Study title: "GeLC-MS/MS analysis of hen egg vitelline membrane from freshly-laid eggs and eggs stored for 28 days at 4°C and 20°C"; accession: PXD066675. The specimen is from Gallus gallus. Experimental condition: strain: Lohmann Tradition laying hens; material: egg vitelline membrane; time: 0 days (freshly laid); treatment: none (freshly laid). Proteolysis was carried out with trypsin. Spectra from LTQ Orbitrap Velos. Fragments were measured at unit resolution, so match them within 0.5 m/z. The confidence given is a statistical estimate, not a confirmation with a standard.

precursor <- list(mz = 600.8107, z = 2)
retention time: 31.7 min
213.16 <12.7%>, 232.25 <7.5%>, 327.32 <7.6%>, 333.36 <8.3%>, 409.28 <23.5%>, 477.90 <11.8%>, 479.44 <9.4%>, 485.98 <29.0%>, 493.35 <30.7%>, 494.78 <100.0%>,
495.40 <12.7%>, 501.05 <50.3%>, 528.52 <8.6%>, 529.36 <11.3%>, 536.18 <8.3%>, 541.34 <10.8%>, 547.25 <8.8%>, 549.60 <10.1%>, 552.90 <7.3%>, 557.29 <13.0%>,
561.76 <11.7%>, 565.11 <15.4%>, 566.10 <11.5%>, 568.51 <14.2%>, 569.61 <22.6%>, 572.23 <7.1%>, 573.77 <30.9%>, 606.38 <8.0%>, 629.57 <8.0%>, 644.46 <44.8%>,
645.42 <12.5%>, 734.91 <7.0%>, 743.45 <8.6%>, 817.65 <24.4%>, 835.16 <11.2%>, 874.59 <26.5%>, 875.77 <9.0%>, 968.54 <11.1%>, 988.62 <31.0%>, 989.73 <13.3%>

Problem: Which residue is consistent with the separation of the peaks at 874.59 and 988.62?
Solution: The match is asparagine (N): gap 114.03, residue mass 114.04.

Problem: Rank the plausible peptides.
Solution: LVNGPNLC(cam)TGR
Certainty: 99%

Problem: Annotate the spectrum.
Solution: 213.16 (b2), 232.25 (y2), 327.32 (b3), 333.36 (y3), 409.28 (y7++), 485.98 (y9-H2O++), 493.35 (y4), 494.78 (y9++), 606.38 (y5), 817.65 (y7), 874.59 (y8), 875.77 (y8 M+1), 988.62 (y9), 989.73 (y9 M+1)

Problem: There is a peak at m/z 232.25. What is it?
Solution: You are looking at y2 at m/z 232.25, which corresponds to the last 2 residues (GR), charge 1+.

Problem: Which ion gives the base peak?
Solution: It is y9++ at m/z 494.78: the last 9 residues (NGPNLCTGR), charge 2+.

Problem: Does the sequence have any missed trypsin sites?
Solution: The peptide contains none.